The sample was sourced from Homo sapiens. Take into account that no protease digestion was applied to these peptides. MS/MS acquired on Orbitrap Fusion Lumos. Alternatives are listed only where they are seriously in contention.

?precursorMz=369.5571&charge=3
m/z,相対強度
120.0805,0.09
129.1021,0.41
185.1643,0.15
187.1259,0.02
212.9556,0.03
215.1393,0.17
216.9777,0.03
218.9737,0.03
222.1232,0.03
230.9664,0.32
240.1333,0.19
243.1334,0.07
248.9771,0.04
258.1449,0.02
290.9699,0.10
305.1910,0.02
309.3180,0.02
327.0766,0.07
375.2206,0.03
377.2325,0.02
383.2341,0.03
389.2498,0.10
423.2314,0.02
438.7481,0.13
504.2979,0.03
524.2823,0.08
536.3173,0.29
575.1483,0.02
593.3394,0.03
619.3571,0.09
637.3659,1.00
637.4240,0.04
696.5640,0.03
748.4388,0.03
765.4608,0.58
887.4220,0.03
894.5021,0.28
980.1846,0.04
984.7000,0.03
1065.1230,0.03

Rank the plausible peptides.
  VIEKTFRTL | firm

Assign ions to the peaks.
imm. F (120.0805) | a_2 (185.1643) | y_2-18 (215.1393) | int EK-18 (240.1333) | int IE (243.1334) | int EK (258.1449) | y_6^2 (383.2341) | y_3 (389.2498) | y_7-18^2 (438.7481) | y_8^2 (504.2979) | y_4 (536.3173) | y_5-18 (619.3571) | y_5 (637.3659) | y_6-17 (748.4388) | y_6 (765.4608) | y_7 (894.5021)

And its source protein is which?
Putative nuclease HARBI1 (HARBI1, Q96MB7), residues 259 to 267.